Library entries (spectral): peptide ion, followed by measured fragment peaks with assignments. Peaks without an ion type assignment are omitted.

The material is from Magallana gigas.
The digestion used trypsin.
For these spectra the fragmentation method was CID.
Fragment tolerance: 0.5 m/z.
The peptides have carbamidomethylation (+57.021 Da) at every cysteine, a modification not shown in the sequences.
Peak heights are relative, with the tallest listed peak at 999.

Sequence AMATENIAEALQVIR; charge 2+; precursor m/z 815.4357
288.30, 84 <y2>
387.39, 185 <y3>
515.38, 578 <y4>
516.39, 91 <y4 13C>
628.50, 330 <y5>
629.55, 91 <y5 13C>
699.54, 379 <y6>
700.53, 124 <y6 13C>
713.44, 133 <b7-H2O>
714.39, 221 <b7-NH3 or y13^2>
731.34, 323 <b7>
732.28, 67 <b7 13C>
780.25, 843 <y14^2>
806.30, 346 <parent-H2O^2>
828.54, 446 <y7>
829.61, 116 <y7 13C>
899.58, 999 <y8>
900.62, 305 <y8 13C>
913.46, 114 <b9-H2O>
931.45, 140 <b9>
932.64, 71 <b9 13C>
984.53, 72 <b10-H2O>
1002.50, 160 <b10>
1012.60, 154 <y9>
1013.67, 92 <y9 13C>
1115.59, 422 <b11>
1116.58, 157 <b11 13C>
1126.69, 241 <y10>
1127.69, 113 <y10 13C>
1243.65, 127 <b12>
1244.59, 80 <b12 13C>
1255.72, 74 <y11>
1342.64, 171 <b13>
1343.77, 97 <b13 13C>
1455.80, 242 <b14>
1456.90, 219 <b14 13C>
Posterior probability: 99%

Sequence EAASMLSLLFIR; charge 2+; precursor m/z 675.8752
288.34, 167 <y2>
341.24, 60 <b4-H2O>
435.43, 999 <y3>
436.41, 75 <y3 13C>
472.33, 229 <b5-H2O>
490.29, 74 <b5>
548.45, 569 <y4>
549.47, 70 <y4 13C>
585.40, 321 <b6-H2O>
586.44, 36 <b6-H2O 13C>
603.39, 191 <b6>
604.41, 59 <b6 13C>
644.53, 40 <y5-NH3>
661.62, 321 <y5>
662.61, 86 <y5 13C>
667.06, 241 <parent-H2O^2>
690.54, 46 <b7>
748.60, 909 <y6>
749.64, 156 <y6 13C>
803.51, 168 <b8>
861.63, 720 <y7>
862.62, 153 <y7 13C>
898.53, 458 <b9-H2O>
899.60, 108 <b9-H2O 13C>
916.56, 357 <b9>
917.53, 88 <b9 13C>
992.65, 211 <y8>
993.68, 55 <y8 13C>
1045.60, 147 <b10-H2O>
1046.57, 33 <b10-H2O 13C>
1063.56, 147 <b10>
1064.53, 44 <b10 13C>
1079.69, 150 <y9>
1080.71, 36 <y9 13C>
1150.75, 102 <y10>
1158.67, 98 <b11-H2O>
1159.60, 39 <b11-H2O 13C>
1176.67, 105 <b11>
1177.79, 43 <b11 13C>
Posterior probability: 99%

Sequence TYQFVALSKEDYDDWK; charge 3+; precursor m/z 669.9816
237.23, 82 <a2>
265.17, 40 <b2>
333.24, 29 <y2>
393.30, 21 <b3>
639.24, 31 <b5>
710.40, 22 <b6>
735.05, 127 <y12^2>
808.62, 266 <y13^2>
872.67, 999 <y14^2>
970.33, 30 <y7>
971.40, 22 <y7 13C>
Posterior probability: 99%

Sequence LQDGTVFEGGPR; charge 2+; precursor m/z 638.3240
225.09, 58 <b2-NH3>
242.19, 228 <b2>
272.25, 43 <y2>
357.21, 82 <b3>
386.28, 312 <y4>
387.24, 60 <y4 13C>
497.18, 81 <b5-H2O>
515.23, 306 <y5 or b5>
581.70, 145 <y11^2>
614.29, 189 <b6>
629.12, 920 <parent-H2O^2>
662.32, 735 <y6>
663.31, 145 <y6 13C>
743.42, 104 <b7-H2O or y7-H2O>
761.37, 462 <y7>
762.41, 166 <y7 13C>
862.40, 112 <y8>
863.44, 47 <y8 13C>
872.36, 65 <b8-H2O>
890.37, 102 <b8>
919.44, 199 <y9>
920.38, 118 <y9 13C>
1004.51, 36 <b10>
1016.47, 140 <y10-H2O>
1034.43, 999 <y10>
1035.43, 655 <y10 13C>
Posterior probability: 90%

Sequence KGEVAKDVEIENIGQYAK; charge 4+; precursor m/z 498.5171
381.26, 58 <y3>
397.43, 83 <y7^2>
400.41, 91 <b11^3>
476.08, 269 <b13^3>
478.73, 94 <b9^2>
535.43, 189 <b10^2>
566.31, 594 <y5>
567.31, 114 <y5 13C>
582.77, 158 <y10^2>
599.97, 180 <b11^2>
613.35, 31 <b6>
657.01, 999 <b12^2>
679.41, 50 <y6>
680.40, 21 <y6 13C>
793.45, 55 <y7>
794.44, 22 <y7 13C>
Posterior probability: 99%